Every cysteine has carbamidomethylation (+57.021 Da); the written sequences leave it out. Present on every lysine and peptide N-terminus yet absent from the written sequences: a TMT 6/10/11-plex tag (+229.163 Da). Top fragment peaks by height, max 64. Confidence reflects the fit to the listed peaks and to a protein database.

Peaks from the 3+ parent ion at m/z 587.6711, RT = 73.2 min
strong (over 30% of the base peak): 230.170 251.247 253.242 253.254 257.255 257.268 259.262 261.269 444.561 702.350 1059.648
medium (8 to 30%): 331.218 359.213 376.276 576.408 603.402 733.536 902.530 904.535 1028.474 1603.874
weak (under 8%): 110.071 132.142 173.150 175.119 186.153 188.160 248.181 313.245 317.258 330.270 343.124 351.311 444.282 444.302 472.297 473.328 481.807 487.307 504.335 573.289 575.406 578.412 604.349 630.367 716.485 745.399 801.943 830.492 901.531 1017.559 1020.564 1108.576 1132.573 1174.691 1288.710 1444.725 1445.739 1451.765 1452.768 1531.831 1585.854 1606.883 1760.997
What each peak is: tag ion 230.170, b4 702.350, y5 1059.648, b1 359.213, y1 376.276, y2 733.536, a1 331.218, b7 1028.474, precursor 1760.997, b2 472.297, y6 1174.691, a2 444.302, y4++ 481.807
Best hit: EIDDPNDKK (almost certain, 99%)
Modified residues: only the fixed ones | Calculated mass: 1759.9925 Da | Precursor error: -0.6 ppm | Explained intensity: 23% | Bond coverage: 7 of 8 | From protein: Calnexin (MGAL_10B072032, A0A8B6F1Q0) | Residues: 88-96 | Protein's organism: Mytilus galloprovincialis | Order not fixed by the main ion series: N6-D7

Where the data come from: The material is from Mytilus galloprovincialis. Conditions of this sample: material: oocytes; multiplexed conditions: seawater control, DMSO 1.5 M, ethylene glycol 1.5 M, each cryoprotectant with flash freezing or monitored slow freezing; fraction: 3. Proteins were cut into peptides with trypsin. The measurements were made on LTQ Orbitrap Elite.